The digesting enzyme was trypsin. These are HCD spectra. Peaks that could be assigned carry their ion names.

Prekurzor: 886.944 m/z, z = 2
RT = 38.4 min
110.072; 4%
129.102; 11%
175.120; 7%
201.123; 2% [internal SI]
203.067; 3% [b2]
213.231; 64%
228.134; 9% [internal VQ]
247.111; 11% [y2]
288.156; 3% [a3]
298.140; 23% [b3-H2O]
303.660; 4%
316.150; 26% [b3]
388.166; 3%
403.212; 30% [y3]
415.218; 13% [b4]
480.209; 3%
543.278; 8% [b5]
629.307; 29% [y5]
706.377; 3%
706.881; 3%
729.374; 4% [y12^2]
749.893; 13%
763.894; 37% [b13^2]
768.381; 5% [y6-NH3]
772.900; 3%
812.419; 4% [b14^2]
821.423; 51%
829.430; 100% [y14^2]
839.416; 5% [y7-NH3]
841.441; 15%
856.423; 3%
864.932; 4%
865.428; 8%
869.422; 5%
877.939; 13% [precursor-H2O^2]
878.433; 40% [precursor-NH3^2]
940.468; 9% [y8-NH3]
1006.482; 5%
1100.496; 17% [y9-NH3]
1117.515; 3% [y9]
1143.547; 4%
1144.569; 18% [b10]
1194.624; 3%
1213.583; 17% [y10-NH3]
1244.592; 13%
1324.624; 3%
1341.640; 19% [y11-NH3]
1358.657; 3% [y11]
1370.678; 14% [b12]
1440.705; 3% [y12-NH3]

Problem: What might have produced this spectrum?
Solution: DSIVQLC[+57.0215]TARPERPM
Confidence in the match: firm, 99%

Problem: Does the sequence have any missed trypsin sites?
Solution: No.